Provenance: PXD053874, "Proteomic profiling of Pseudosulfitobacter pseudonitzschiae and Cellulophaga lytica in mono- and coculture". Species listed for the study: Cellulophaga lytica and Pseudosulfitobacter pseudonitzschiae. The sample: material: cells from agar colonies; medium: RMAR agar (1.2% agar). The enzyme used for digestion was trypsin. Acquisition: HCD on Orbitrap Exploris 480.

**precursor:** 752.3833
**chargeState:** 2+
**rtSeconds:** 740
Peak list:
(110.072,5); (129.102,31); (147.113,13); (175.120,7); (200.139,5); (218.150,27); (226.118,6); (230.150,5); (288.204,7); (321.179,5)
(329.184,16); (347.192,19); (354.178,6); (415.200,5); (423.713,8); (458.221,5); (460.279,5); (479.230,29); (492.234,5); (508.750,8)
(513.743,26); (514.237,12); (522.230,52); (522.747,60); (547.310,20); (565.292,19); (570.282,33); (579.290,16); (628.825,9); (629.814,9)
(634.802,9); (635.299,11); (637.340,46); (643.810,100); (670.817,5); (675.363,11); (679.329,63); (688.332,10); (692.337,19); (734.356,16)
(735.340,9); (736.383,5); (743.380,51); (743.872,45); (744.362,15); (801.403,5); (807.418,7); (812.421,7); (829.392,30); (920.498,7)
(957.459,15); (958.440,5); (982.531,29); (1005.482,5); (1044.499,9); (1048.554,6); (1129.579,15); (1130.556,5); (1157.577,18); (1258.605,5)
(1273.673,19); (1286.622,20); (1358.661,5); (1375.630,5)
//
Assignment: RYSDGLHQSIEAK
Chance of being right: 0.99
Modified residues: none
Chemical formula: C64H102N20O22
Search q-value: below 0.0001
Protein's organism: Cellulophaga lytica
Neutral mass: 1502.752 Da
Stretches of unproven order: R1-D4, G5-L6
Marked peaks: 147.113 [y1 +K], 218.150 [y2 +A], 347.192 [y3 +E], 460.279 [y4 +I], 547.310 [y5 +S], 675.363 [y6 +Q], 812.421 [y7 +H], 982.531 [y9 +GL], 522.230 [b4], 692.337 [b6 +GL], 829.392 [b7 +H], 415.200 [b7^2], 957.459 [b8 +Q], 479.230 [b8^2], 1044.499 [b9 +S], 522.747 [b9^2], 1157.577 [b10 +I], 579.290 [b10^2], 1286.622 [b11 +E], 643.810 [b11^2], 679.329 [b12^2 +A], 129.102 [y1-18], 200.139 [y2-18], 329.184 [y3-18], 513.743 [b9-18^2], 514.237 [b9-17^2], 570.282 [b10-18^2], 634.802 [b11-18^2], 635.299 [b11-17^2], 670.817 [b12-17^2], 801.403 [a7], 1129.579 [a10], 743.380 [prec-18^2], 743.872 [prec-17^2], 458.221 [int QSIE], 110.072 [immonium H]
Probable co-eluting peptide: TKPQQLASNTISSK (2+, m/z 751.91): 230.150 [b2], 321.179 [y3], 736.383 [y7], 807.418 [y8], 1273.673 [y12]